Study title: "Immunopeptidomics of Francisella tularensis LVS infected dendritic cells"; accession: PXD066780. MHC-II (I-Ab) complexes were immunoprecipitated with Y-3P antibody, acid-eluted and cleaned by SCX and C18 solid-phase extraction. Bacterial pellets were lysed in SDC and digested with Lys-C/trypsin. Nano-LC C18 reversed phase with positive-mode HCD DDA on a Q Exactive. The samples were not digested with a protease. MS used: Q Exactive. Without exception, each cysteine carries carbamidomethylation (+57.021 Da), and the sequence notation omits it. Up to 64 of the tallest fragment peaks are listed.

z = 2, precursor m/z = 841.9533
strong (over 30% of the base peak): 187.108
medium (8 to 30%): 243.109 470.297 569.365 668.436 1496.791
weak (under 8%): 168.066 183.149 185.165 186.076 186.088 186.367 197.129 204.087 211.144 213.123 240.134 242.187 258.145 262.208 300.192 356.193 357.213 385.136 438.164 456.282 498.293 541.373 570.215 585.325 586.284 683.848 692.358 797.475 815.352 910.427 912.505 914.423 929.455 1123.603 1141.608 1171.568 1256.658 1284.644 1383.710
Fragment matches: internal LP-CO = 183.149, a2 = 185.165, internal AN = 186.088, y2 = 187.108, internal LP = 211.144, internal KE-H2O = 240.134, internal IK = 242.187, internal NQ = 243.109, internal KE = 258.145, y3 = 300.192, internal NQL = 356.193, internal KEV = 357.213, internal KEVV = 456.282, b4 = 470.297, a5 = 541.373, b5 = 569.365, b6 = 668.436, b13-NH3^2 = 683.848, b13^2 = 692.358, b7 = 797.475, b8 = 912.505, b11-H2O = 1123.603, b11 = 1141.608, b13 = 1383.710, b14 = 1496.791
Leading candidate: VIKEVVEDGTANQLPA - secure
Elemental formula: C73H123N19O26
Theoretical neutral mass: 1681.8887 Da
Mass error: +2.0 ppm
Share of listed intensity explained: 82%
Taxon: Mus musculus
Order not shown by the fragments: V1-E4, G9-A11, N12-Q13, P15-A16